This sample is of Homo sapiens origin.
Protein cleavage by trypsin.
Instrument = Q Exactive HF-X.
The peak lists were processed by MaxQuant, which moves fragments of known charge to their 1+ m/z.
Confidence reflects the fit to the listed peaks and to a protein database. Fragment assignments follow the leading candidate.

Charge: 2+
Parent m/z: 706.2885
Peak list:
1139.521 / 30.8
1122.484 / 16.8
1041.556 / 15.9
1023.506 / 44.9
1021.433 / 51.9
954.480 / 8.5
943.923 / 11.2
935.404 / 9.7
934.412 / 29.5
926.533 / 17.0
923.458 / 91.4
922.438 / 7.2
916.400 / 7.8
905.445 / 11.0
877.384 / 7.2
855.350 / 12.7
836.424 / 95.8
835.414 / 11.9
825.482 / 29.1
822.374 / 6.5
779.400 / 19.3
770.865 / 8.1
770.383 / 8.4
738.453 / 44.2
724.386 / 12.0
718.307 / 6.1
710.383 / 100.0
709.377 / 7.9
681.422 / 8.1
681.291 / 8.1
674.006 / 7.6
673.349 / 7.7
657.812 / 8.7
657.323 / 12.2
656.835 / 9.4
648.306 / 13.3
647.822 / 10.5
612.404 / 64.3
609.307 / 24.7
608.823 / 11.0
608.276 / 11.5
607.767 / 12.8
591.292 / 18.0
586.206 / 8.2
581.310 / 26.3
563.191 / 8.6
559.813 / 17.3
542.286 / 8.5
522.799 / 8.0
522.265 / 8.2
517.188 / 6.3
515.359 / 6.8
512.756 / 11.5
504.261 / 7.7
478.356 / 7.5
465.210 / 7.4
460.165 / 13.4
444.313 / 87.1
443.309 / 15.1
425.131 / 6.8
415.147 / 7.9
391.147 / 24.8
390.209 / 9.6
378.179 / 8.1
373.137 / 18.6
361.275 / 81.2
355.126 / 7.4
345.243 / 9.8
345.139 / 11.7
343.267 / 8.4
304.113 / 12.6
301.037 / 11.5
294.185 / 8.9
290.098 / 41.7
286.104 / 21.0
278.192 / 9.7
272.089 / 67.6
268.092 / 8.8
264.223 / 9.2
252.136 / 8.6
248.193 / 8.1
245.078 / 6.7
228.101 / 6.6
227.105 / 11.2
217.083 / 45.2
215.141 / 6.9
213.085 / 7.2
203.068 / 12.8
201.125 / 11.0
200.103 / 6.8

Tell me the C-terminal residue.
It is lysine (K).

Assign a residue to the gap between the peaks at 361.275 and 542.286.
Gap 181.011: threonine (T) with phosphorylation, residue mass 181.014.

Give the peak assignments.
203.068 -> int SD, 217.083 -> int DT, 264.223 -> y2, 272.089 -> b3-H2O, 286.104 -> int SDT-H2O, 290.098 -> b3, 304.113 -> int SDT, 343.267 -> y3-H2O, 361.275 -> y3, 373.137 -> b4-H2O, 390.209 -> y7-H3PO4²⁺, 391.147 -> b4, 444.313 -> y4-H3PO4, 460.165 -> b5-H2O, 512.756 -> y10-H3PO4²⁺, 515.359 -> y5-H3PO4, 517.188 -> b6-H2O, 542.286 -> y4, 612.404 -> y6-H3PO4, 710.383 -> y6, 779.400 -> y7-H3PO4, 836.424 -> y8-H3PO4, 877.384 -> y7, 916.400 -> y8-H2O, 923.458 -> y9-H3PO4, 934.412 -> y8, 935.404 -> y8+i, 1021.433 -> y9, 1122.484 -> y10, 1139.521 -> y11-H3PO4

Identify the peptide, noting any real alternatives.
SSDTSGS(ph)PAT(ph)PLK(+4)
Confidence: firm, 99%
Runners-up: none in contention

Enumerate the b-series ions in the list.
b3 and b4.

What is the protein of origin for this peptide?
Amyloid beta A4 precursor protein-binding family B member 1-interacting protein (APBB1IP, Q7Z5R6), residues 525 to 537.

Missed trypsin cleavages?
Missed sites: 0.

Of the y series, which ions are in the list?
y2, y3, y4, y6, y7, y8, y9 and y10.